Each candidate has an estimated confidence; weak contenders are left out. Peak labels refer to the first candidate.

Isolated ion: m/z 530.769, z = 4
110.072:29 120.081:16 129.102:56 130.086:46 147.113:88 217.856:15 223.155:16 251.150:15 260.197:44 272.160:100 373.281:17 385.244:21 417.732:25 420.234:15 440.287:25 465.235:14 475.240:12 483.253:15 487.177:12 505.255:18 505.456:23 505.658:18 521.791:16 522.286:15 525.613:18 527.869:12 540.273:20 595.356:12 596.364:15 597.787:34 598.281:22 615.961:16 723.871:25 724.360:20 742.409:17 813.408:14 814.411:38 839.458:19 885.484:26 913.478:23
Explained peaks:
147.113: y1
440.287: y4
742.409: y7
839.458: y8
420.234: y8²⁺
251.150: b2
417.732: b8²⁺
483.253: b9²⁺
540.273: b10²⁺
597.787: b11²⁺
129.102: y1-H2O
130.086: y1-NH3
223.155: a2
110.072: imm H
Plausible peptides:
1. HLGRAELGMNDSPSQSPPVK, fairly high, 90%
Modified residues: none
Formula: C89H146N28O30S
Calculated mass: 2119.0480 Da
Backbone bonds with an ion: 9 of 19
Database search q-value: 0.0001
Measured neutral mass: 2119.047 Da
Stretches of unproven order: H1-L2, G3-G8, S14-S16, P17-V19

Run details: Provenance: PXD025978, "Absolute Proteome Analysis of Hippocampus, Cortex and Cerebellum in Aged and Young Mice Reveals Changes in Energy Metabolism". The sample was taken from Mus musculus. The protease here was trypsin. The fragmentation method was HCD, and the measurements were made on Q Exactive HF.